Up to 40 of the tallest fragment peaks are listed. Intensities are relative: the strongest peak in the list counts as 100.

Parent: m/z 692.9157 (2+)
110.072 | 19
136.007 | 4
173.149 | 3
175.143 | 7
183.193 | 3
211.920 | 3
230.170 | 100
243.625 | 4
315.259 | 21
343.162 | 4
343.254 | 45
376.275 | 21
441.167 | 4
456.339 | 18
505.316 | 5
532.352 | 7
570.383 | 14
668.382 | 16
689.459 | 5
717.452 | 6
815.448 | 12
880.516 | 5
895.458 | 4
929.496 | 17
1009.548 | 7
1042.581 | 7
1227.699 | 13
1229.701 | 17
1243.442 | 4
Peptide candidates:
1. [+229.1629]-LLNFYEK[+229.1629] - secure, 99%
Error: +0.0 ppm; Matched intensity: 76%; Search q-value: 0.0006; Organism: Homo sapiens; Order taken from the database: none
Peak annotations:
230.170 tag ion
315.259 a1
343.254 b1
376.275 y1
456.339 b2
505.316 y2
570.383 b3
668.382 y3
689.459 a4
717.452 b4
815.448 y4
880.516 b5
929.496 y5
1009.548 b6
1042.581 y6

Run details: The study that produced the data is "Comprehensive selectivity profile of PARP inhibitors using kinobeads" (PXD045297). The sample was sourced from Homo sapiens. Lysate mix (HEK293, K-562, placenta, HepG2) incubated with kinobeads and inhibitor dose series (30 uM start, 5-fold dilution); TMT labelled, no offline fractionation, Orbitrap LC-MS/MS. Experimental condition: material: lysate mix of HEK293, K-562, HepG2 cells and placenta; method: kinobeads pull-down, TMT labelled. Protease used: trypsin.